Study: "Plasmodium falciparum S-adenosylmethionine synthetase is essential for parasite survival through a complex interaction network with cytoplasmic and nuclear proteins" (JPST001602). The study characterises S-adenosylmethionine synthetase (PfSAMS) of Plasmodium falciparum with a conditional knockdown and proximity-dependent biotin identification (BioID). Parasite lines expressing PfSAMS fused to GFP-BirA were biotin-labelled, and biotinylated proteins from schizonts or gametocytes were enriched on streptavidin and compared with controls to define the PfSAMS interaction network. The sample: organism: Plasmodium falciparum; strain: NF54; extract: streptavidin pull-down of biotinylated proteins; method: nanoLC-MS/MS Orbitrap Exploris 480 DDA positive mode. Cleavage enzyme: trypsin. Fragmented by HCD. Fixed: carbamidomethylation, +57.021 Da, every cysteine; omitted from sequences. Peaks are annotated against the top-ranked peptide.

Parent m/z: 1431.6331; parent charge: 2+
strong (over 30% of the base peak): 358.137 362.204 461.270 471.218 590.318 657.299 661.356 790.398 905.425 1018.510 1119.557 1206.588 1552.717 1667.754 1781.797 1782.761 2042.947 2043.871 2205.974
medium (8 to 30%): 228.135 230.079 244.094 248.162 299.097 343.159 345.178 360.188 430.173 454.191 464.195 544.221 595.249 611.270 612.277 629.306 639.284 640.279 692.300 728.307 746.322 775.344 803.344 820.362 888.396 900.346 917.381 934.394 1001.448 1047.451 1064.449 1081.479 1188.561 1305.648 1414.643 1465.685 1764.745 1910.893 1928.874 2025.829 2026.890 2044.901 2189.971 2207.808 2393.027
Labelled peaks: y2 = 248.162, y3 = 362.204, y4 = 461.270, y5 = 590.318, y6 = 661.356, y7 = 790.398, y8 = 905.425, y9 = 1018.510, y10 = 1119.557, y11 = 1206.588, y12 = 1305.648, y13 = 1465.685, y14 = 1552.717, y15 = 1667.754, y16 = 1781.797, y17 = 1928.874, y19 = 2205.974, b2 = 228.135, b3 = 343.159, b4 = 471.218, b5 = 657.299, b6 = 820.362, b7 = 934.394, b8 = 1081.479, y3-NH3 = 345.178, y8-NH3 = 888.396, y11-H2O = 1188.561, y16-NH3 = 1764.745, b4-NH3 = 454.191, b5-H2O = 639.284, b5-NH3 = 640.279, b6-NH3 = 803.344, b7-NH3 = 917.381, b8-NH3 = 1064.449, a5 = 629.306, internal ND = 230.079, internal DQ = 244.094, internal NDQ = 358.137, internal DQW = 430.173, internal WYN = 464.195, internal NDQW = 544.221
Peptide matches:
1. LNDQWYNFNDSCVSTIDEAEVNTK	99%
Molecular formula: C122H180N32O46S
Calculated monoisotopic mass: 2861.2450 Da
Error: +2.3 ppm
Cleavages seen: 21 of 23
Observed mass: 2861.252 Da
Residues the ladder does not order: L1-N2, T23-K24